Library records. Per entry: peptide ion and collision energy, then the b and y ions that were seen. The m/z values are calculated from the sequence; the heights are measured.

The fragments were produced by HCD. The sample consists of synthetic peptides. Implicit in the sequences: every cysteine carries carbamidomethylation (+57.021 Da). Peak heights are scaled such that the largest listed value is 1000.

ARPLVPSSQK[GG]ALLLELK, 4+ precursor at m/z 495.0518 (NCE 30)
(147.113,150) = y1
(228.146,60) = b2
(260.197,190) = y2
(269.179,70) = b5^2+
(317.705,20) = b6^2+
(389.239,100) = y3
(438.282,1000) = b4
(480.952,20) = y12^3+
(502.324,270) = y4
(521.337,30) = y8^2+
(537.351,760) = b5
(589.836,20) = b10^2+
(615.408,330) = y5
(625.354,40) = b11^2+
(628.882,100) = y10^2+
(672.398,60) = y11^2+
(720.925,750) = y12^2+
(721.436,500) = b7
(728.492,180) = y6
(799.529,120) = y7
(936.526,20) = b9
(1041.667,40) = y8

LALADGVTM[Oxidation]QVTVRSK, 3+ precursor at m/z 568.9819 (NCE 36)
(147.113,110) = y1
(185.128,1000) = b2
(234.145,130) = y2
(298.213,140) = b3
(390.246,280) = y3
(482.766,80) = y8^2+
(489.314,160) = y4
(533.290,220) = y9^2+
(590.362,740) = y5
(611.335,240) = y11^2+
(668.848,270) = y12^2+
(689.430,380) = y6
(704.367,270) = y13^2+
(760.909,140) = y14^2+
(796.427,140) = y15^2+
(817.489,510) = y7
(964.524,180) = y8
(1065.572,420) = y9
(1221.662,30) = y11

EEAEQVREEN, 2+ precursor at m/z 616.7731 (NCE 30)
(133.061,470) = y1
(259.092,520) = b2
(547.247,1000) = y4
(646.315,530) = y5
(774.374,850) = y6
(842.400,170) = b7
(903.417,510) = y7
(974.454,900) = y8
(1100.485,260) = b9

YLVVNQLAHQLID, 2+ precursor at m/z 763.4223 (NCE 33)
(247.129,90) = y2
(277.155,1000) = b2
(376.223,310) = b3
(475.292,30) = b4
(519.790,20) = b9^2+
(583.819,70) = b10^2+
(589.334,10) = b5
(625.330,120) = y5
(696.367,50) = y6
(717.393,20) = b6
(809.452,30) = y7
(901.514,20) = b8
(937.510,20) = y8
(1038.573,30) = b9
(1051.553,100) = y9
(1150.621,100) = y10
(1166.632,70) = b10
(1249.690,60) = y11
(1279.716,70) = b11

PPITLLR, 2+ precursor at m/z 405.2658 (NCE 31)
(175.119,160) = y1
(195.113,30) = b2
(288.203,30) = y2
(308.197,20) = b3
(356.739,380) = y6^2+
(401.287,60) = y3
(502.335,670) = y4
(522.329,10) = b5
(615.419,350) = y5
(712.472,1000) = y6

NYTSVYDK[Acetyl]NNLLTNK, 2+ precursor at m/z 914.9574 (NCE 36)
(147.113,140) = y1
(261.156,340) = y2
(278.114,1000) = b2
(362.203,550) = y3
(379.161,210) = b3
(466.193,30) = b4
(475.287,370) = y4
(565.262,50) = b5
(588.372,170) = y5
(702.414,140) = y6
(728.325,40) = b6
(816.457,170) = y7
(986.563,140) = y8
(1101.590,160) = y9
(1264.653,200) = y10
(1363.722,50) = y11
(1450.754,40) = y12
(1551.801,30) = y13

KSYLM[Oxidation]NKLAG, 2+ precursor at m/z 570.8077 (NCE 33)
(147.076,476) = y2
(216.134,429) = b2
(260.160,286) = y3
(379.198,286) = b3
(388.255,238) = y4
(441.231,191) = b7^2+
(492.282,572) = b4
(497.773,1000) = b8^2+
(502.298,286) = y5
(533.292,572) = b9^2+
(639.317,381) = b5
(649.334,381) = y6
(753.360,715) = b6
(762.418,381) = y7
(881.455,1000) = b7
(925.481,286) = y8
(1012.513,572) = y9

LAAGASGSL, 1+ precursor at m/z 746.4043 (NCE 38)
(132.102,185) = y1
(185.128,1000) = b2
(219.134,494) = y2
(256.166,222) = b3
(276.155,123) = y3
(313.187,568) = b4
(363.187,111) = y4
(384.224,111) = b5
(434.225,37) = y5
(471.256,25) = b6
(491.246,37) = y6
(528.278,25) = b7
(562.283,25) = y7
(615.310,12) = b8

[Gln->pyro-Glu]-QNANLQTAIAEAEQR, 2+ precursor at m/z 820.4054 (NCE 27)
(175.119,170) = y1
(226.082,60) = b2
(297.119,140) = b3
(303.178,110) = y2
(411.162,610) = b4
(432.220,190) = y3
(524.246,1000) = b5
(632.300,300) = y5
(652.305,110) = b6
(703.337,910) = y6
(753.353,150) = b7
(816.421,550) = y7
(887.458,430) = y8
(988.506,870) = y9
(1116.564,700) = y10
(1229.648,100) = y11

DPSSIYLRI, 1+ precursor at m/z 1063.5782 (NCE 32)
(132.102,230) = y1
(213.087,390) = b2
(288.203,850) = y2
(300.119,1000) = b3
(387.151,140) = b4
(401.287,540) = y3
(500.235,80) = b5
(564.350,580) = y4
(663.298,160) = b6
(677.434,770) = y5
(764.466,390) = y6
(776.383,320) = b7
(851.499,210) = y7
(932.484,100) = b8
(948.551,1000) = y8

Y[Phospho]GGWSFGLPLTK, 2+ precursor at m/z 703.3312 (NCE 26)
(147.113,60) = y1
(248.160,130) = y2
(301.058,110) = b2
(358.080,160) = b3
(361.245,30) = y3
(458.297,1000) = y4
(524.795,30) = y9^2+
(544.159,180) = b4
(571.381,60) = y5
(628.403,440) = y6
(631.191,60) = b5
(775.471,370) = y7
(778.260,40) = b6
(835.281,40) = b7
(862.503,810) = y8
(948.365,170) = b8
(1048.583,100) = y9
(1105.604,60) = y10
(1158.502,20) = b10
(1162.625,20) = y11
(1259.550,20) = b11

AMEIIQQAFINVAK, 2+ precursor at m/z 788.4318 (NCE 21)
(147.113,132) = y1
(203.085,184) = b2
(218.150,342) = y2
(317.218,132) = y3
(332.127,605) = b3
(431.261,579) = y4
(445.212,842) = b4
(509.788,53) = y9^2+
(544.345,237) = y5
(558.296,553) = b5
(566.330,53) = y10^2+
(622.872,79) = y11^2+
(686.354,263) = b6
(687.393,237) = y12^2+
(691.414,421) = y6
(762.451,526) = y7
(814.413,263) = b7
(885.450,263) = b8
(890.509,605) = y8
(1018.568,1000) = y9
(1032.518,184) = b9
(1131.652,631) = y10
(1145.602,237) = b10
(1244.736,184) = y11
(1259.645,53) = b11
(1358.714,132) = b12
(1373.779,53) = y12
(1429.751,53) = b13

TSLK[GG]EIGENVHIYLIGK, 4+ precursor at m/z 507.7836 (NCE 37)
(147.113,360) = y1
(189.087,420) = b2
(204.134,1000) = y2
(272.658,30) = b4^2+
(302.171,20) = b3
(317.218,390) = y3
(337.179,20) = b5^2+
(422.258,210) = y7^2+
(430.302,160) = y4
(471.792,60) = y8^2+
(528.814,120) = y9^2+
(544.309,70) = b4
(593.366,320) = y5
(621.846,590) = y11^2+
(673.352,190) = b5
(678.388,130) = y12^2+
(706.450,240) = y6
(742.909,50) = y13^2+
(843.509,350) = y7
(942.577,60) = y8
(1056.620,70) = y9
(1242.684,70) = y11

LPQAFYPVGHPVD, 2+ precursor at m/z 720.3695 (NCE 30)
(211.144,110) = b2
(233.113,20) = y2
(312.161,10) = y6^2+
(330.166,420) = y3
(339.203,100) = b3
(410.240,140) = b4
(442.219,20) = y8^2+
(467.225,40) = y4
(524.246,100) = y5
(555.790,80) = b10^2+
(557.308,90) = b5
(604.317,20) = b11^2+
(623.315,30) = y6
(653.851,50) = b12^2+
(663.828,410) = y12^2+
(720.367,1000) = y7
(883.431,240) = y8
(916.493,20) = b8
(973.514,30) = b9
(1030.499,160) = y9
(1101.536,200) = y10
(1110.573,110) = b10
(1229.595,80) = y11
(1326.648,20) = y12